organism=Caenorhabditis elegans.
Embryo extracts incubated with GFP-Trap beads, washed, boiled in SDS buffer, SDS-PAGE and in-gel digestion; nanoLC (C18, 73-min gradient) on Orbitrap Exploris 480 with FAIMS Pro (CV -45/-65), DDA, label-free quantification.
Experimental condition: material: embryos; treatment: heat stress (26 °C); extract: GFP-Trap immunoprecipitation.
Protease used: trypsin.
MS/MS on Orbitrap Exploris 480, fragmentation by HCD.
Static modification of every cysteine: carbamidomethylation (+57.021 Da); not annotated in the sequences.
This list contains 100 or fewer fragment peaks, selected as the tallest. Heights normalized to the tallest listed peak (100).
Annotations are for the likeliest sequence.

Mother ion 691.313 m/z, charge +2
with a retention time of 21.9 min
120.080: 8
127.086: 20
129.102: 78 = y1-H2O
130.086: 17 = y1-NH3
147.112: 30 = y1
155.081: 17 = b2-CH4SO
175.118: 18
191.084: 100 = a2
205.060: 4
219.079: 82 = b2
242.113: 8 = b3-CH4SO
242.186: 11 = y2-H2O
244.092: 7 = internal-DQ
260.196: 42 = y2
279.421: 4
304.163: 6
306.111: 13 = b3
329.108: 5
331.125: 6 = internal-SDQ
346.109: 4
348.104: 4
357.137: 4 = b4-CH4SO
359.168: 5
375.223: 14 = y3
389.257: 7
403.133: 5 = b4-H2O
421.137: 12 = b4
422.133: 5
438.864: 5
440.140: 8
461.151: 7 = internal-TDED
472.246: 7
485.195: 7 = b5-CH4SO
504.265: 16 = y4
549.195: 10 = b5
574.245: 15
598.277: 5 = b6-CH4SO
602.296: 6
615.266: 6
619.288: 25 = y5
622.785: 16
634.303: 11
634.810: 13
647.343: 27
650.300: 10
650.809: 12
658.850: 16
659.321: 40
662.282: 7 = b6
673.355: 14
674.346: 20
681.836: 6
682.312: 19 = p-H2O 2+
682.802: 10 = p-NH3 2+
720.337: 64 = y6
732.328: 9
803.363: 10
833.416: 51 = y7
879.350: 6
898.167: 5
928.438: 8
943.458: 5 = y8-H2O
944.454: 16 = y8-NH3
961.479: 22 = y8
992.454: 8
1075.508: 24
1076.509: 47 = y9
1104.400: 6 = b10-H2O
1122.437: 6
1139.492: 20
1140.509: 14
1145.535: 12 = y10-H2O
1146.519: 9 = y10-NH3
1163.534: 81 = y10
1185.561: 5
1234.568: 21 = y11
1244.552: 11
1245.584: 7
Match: M(+15.99)ASDQLTDEDIK (0.99)
PTMs: oxidation on M1
Chemical formula: C55H92N14O25S
Theoretical neutral mass: 1380.6079 Da
Share of listed intensity explained: 66%
Cleavages seen: 11 of 11
Protein: DNA replication licensing factor MCM2 (mcm-2, Q9XXI9)